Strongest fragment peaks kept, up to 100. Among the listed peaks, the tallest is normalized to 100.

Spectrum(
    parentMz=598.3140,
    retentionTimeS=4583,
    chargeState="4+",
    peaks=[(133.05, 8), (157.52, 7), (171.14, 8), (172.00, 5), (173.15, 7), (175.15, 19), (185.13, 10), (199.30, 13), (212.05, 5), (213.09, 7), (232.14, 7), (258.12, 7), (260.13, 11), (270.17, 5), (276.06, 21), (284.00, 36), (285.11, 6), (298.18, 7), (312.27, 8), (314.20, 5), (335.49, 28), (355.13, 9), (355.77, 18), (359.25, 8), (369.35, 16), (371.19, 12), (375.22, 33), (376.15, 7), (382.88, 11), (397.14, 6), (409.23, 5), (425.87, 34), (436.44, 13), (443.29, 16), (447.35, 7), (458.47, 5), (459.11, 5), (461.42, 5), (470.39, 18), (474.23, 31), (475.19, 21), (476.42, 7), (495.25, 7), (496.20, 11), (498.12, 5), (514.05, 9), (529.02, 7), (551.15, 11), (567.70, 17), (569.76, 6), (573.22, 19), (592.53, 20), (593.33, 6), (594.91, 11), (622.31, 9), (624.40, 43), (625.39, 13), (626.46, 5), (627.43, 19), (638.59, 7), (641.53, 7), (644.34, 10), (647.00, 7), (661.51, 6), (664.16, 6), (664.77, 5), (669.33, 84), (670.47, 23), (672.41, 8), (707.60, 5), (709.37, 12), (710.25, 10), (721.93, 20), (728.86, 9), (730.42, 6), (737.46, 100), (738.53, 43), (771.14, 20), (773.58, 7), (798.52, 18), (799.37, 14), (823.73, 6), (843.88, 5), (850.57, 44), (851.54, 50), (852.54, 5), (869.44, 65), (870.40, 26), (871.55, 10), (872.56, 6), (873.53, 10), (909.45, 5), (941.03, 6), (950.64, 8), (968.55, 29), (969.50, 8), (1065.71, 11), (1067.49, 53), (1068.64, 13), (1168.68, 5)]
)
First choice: DVRVPGILVDC(+57.02)VVVAEPEMHR
Match confidence: 99%
PTMs: carbamidomethylation on C11 | Formula: C103H172N30O31S2 | Calculated mass: 2389.2246 Da | Precursor error: +0.9 ppm | Bond coverage: 13 of 20 | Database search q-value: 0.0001
What each peak is: y1 (175.15), y2 (312.27), y5^2 (335.49), b7^2 (369.35), b3 (371.19), b8^2 (425.87), y3 (443.29), b4 (470.39), b6 (624.40), b6+i (625.39), y5 (669.33), y5+i (670.47), b7 (737.46), b7+i (738.53), y13^2 (771.14), y6 (798.52), b8 (850.57), y7 (869.44), y7+i (870.40), y8 (968.55), y8+i (969.50), y9 (1067.49), y9+i (1068.64)

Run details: Sampled organism(s): Methylorubrum extorquens PA1. Sample conditions: strain: PA1; material: bacterial cells. Digested with trypsin. Peptides were fragmented with HCD and the spectra were recorded on Orbitrap Fusion. Fragment masses are of low resolution, good to about 0.5 m/z.